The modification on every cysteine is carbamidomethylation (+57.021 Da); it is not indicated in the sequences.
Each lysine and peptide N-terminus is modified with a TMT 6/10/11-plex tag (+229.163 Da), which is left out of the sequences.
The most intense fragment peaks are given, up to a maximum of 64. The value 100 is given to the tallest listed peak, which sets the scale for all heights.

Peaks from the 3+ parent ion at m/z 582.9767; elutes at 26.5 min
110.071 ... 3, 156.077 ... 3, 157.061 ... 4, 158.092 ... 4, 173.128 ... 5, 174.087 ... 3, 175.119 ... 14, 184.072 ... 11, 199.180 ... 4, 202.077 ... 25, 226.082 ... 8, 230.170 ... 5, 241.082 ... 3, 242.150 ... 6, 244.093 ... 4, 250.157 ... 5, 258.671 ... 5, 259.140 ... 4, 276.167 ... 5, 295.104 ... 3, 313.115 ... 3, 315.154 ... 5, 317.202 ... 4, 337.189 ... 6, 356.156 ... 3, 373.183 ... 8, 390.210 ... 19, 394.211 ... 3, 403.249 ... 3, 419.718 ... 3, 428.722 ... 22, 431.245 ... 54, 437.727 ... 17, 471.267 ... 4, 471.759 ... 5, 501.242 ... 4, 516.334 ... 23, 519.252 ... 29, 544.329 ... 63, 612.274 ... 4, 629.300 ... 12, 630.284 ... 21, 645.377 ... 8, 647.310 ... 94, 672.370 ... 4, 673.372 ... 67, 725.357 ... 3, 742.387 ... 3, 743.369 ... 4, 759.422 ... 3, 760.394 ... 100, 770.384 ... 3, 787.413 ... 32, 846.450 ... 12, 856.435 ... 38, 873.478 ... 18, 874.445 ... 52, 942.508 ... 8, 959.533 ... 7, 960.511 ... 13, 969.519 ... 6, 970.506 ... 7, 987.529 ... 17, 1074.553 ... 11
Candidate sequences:
#1 SNIENSLIQENTR (prob. 0.99)
Modified residues: only the fixed ones; Elemental formula: C69[13C]4H124N21[15N]O27; Bond coverage: 12 of 12; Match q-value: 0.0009; Precursor neutral mass: 1745.908 Da; Cleavage: one end was not made by the enzyme; Residues whose order the peaks leave open: none
Fragment ions:
| m/z | ion |
|---|---|
| 158.092 | y1-NH3 |
| 175.119 | y1 |
| 226.082 | internal EN-H2O |
| 230.170 | tag ion |
| 242.150 | internal IQ |
| 244.093 | internal EN |
| 259.140 | y2-NH3 |
| 276.167 | y2 |
| 315.154 | y5-H2O++ |
| 317.202 | b1 |
| 373.183 | y3-NH3 |
| 390.210 | y3 |
| 403.249 | a2 |
| 431.245 | b2 |
| 501.242 | y4-H2O |
| 516.334 | a3 |
| 519.252 | y4 |
| 544.329 | b3 |
| 629.300 | y5-H2O |
| 630.284 | y5-NH3 |
| 645.377 | a4 |
| 647.310 | y5 |
| 673.372 | b4 |
| 742.387 | y6-H2O |
| 743.369 | y6-NH3 |
| 759.422 | a5 |
| 760.394 | y6 |
| 770.384 | b5-NH3 |
| 787.413 | b5 |
| 846.450 | a6 |
| 856.435 | b6-H2O |
| 873.478 | y7 |
| 874.445 | b6 |
| 942.508 | y8-H2O |
| 959.533 | a7 |
| 960.511 | y8 |
| 969.519 | b7-H2O |
| 970.506 | b7-NH3 |
| 987.529 | b7 |
| 1074.553 | y9 |

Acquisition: Sample from Chryseobacterium sp. P567. Sample conditions: strain: WX1; material: cells; time: 24 h; medium: doxycycline degradation medium. Proteolytic enzyme: trypsin. MS instrument: Orbitrap Exploris 480 | fragmentation: HCD.